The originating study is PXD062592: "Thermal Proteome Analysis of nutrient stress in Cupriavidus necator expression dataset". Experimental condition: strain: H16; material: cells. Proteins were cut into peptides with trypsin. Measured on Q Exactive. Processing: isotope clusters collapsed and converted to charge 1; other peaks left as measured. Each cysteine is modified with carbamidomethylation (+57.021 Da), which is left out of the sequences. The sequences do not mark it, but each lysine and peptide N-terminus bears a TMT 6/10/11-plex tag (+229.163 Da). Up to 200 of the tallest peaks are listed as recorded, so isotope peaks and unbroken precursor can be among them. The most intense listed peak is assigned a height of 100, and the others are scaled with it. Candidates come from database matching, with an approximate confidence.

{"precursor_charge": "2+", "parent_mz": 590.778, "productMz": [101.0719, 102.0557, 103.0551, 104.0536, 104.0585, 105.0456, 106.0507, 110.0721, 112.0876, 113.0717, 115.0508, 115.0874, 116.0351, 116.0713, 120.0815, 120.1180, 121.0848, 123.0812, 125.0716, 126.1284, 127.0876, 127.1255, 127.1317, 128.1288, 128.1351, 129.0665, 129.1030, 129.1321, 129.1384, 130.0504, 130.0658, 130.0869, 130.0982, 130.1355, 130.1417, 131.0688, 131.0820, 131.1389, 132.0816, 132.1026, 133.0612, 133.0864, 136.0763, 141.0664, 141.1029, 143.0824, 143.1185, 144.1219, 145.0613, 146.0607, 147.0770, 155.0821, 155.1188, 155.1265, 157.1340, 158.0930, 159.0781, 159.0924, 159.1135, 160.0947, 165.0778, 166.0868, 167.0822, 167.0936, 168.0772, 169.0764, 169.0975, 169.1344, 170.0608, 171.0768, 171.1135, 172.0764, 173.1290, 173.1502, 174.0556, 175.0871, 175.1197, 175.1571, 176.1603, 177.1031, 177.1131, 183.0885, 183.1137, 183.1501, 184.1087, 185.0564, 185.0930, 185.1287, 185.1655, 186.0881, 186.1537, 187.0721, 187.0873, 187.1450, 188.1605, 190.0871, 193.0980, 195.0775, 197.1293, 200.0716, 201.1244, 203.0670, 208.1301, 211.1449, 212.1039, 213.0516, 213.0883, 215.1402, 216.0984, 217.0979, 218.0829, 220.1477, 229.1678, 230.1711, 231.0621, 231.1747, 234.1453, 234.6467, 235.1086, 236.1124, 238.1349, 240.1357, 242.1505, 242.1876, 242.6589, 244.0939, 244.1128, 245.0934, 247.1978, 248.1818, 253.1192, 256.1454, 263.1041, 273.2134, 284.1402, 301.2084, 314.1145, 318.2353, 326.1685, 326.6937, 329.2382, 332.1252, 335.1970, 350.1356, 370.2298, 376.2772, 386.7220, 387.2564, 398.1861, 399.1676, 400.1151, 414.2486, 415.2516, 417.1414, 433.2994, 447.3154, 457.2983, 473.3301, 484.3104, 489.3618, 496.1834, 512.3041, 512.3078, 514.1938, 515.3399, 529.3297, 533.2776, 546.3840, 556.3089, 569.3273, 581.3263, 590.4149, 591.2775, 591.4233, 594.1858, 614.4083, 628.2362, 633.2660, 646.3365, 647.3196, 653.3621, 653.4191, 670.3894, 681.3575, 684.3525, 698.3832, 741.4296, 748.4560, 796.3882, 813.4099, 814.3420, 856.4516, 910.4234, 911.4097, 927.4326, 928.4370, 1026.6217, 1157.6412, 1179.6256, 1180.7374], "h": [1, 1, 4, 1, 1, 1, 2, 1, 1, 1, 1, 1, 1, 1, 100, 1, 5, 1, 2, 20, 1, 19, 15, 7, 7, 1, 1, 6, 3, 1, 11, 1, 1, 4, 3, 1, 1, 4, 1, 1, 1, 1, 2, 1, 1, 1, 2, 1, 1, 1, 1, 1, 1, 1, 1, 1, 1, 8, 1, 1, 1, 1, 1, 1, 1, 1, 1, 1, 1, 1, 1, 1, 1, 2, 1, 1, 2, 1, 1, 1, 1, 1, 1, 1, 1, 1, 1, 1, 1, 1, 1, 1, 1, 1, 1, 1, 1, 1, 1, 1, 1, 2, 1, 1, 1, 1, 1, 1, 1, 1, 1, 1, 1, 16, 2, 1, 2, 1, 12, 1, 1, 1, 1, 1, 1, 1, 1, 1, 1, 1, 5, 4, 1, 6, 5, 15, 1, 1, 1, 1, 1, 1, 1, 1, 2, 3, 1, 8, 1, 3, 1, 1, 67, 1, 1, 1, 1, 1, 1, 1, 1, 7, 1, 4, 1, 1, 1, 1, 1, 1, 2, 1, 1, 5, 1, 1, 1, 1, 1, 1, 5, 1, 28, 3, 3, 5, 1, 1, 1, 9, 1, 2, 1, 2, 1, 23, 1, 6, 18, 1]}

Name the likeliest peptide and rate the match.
{"ANPWDDFS": 0.99}

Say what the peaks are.
106.05 [y(1)]; 253.12 [y(2)]; 301.21 [b(1)]; 415.25 [b(2)]; 512.30 [b(3)]; 698.38 [b(4)]; 813.41 [b(5)]; 928.44 [b(6)]; 235.11 [y(2)-18]; 350.14 [y(3)-18]; 681.36 [b(4)-17]; 796.39 [b(5)-17]; 910.42 [b(6)-18]; 911.41 [b(6)-17]; 273.21 [a(1)]; 387.26 [a(2)]; 484.31 [a(3)]; 670.39 [a(4)]; 184.11 [internal NP-28]; 203.07 [internal DD-28]; 212.10 [internal NP]; 231.06 [internal DD]; 256.15 [internal PW-28]; 263.10 [internal DF]; 284.14 [internal PW]; 398.19 [internal NPW]; 399.17 [internal PWD]; 417.14 [internal WDD]; 514.19 [internal PWDD]; 120.08 [imm. F]; 159.09 [imm. W]; 230.17 [cleaved tag]; 126.13 [reporter]; 127.13 [reporter]; 127.13 [reporter]; 128.13 [reporter]; 128.14 [reporter]; 129.13 [reporter]; 129.14 [reporter]; 130.14 [reporter]; 130.14 [reporter]; 131.14 [reporter]; 121.08 [imm. F+i]; 160.09 [imm. W+i]; 231.17 [cleaved tag+i]; 236.11 [y(2)-18+i]

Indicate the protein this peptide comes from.
30S ribosomal protein S1 (rpsA, Q0KDH6), residues 356 to 363.